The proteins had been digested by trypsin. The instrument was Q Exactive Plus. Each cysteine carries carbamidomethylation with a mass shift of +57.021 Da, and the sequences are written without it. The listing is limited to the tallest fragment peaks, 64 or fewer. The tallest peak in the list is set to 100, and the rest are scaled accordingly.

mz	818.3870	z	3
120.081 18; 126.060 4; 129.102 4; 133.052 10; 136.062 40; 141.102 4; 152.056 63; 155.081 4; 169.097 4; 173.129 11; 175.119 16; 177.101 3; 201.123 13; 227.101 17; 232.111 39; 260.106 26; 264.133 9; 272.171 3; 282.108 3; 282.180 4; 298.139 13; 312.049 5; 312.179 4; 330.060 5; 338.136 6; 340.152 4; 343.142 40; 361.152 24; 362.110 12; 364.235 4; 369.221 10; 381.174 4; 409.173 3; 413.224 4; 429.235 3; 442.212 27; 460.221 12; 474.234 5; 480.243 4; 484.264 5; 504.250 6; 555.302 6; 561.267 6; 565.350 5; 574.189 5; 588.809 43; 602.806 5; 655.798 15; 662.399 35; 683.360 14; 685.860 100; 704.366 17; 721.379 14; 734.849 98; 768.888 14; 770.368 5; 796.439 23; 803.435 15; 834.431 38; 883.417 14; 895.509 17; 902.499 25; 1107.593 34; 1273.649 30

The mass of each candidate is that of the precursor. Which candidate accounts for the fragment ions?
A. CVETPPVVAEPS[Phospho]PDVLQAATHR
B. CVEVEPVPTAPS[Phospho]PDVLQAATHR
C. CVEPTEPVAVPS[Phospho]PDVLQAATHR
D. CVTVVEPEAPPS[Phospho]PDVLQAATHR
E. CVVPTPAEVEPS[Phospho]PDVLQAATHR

D, namely CVTVVEPEAPPS[Phospho]PDVLQAATHR. Matched b and y ions per candidate: 10 for A, 10 for B, 10 for C, 15 for D and 10 for E.

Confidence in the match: 0.99
Assigned peaks: AP-CO internal (141.102) | AP internal (169.097) | VT-CO internal (173.129) | y1 (175.119) | VT internal (201.123) | EP internal (227.101) | a2 (232.111) | b2 (260.106) | PEA internal (298.139) | y2 (312.179) | b3-H2O (343.142) | b3 (361.152) | PPS[Phospho] internal (362.110) | y3 (413.224) | TVVE internal (429.235) | b4-H2O (442.212) | b4 (460.221) | y4 (484.264) | y5 (555.302) | PPS[Phospho]PD internal (574.189) | y11-H3PO4 2+ (588.809) | y6 (683.360) | y13-H3PO4 2+ (685.860) | y14-H3PO4 2+ (721.379) | y13 2+ (734.849) | y14 2+ (770.368) | y7 (796.439) | y16-H3PO4 2+ (834.431) | y16 2+ (883.417) | y8 (895.509) | y10 (1107.593) | y12-H3PO4 (1273.649)